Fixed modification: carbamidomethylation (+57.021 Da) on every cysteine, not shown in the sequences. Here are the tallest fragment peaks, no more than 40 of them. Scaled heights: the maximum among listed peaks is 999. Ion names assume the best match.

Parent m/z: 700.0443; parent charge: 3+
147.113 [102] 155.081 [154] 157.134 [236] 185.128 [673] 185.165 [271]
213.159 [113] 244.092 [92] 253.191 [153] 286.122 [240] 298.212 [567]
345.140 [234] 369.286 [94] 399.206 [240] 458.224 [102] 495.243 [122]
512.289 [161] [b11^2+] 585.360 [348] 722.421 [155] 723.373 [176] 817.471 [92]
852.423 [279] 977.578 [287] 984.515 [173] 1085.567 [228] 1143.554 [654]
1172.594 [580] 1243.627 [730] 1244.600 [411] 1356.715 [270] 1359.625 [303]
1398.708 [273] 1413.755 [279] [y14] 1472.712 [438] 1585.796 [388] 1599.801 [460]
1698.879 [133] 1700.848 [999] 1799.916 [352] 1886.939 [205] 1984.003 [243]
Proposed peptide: GMIARGVPGAIVNVSSQASQR
Probability: 0.60
Precursor neutral mass: 2097.111 Da

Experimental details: The sample was taken from Mus musculus. Sample conditions: material: RNA pull-down eluate from differentiated neuronal cell lysate; extract: desthiobiotinylated RNA affinity purification. Proteolysis: trypsin. What were the spectra measured on? Q Exactive HF. Peaks come from MaxQuant's processed lists, in which most multiply charged fragments are given as 1+.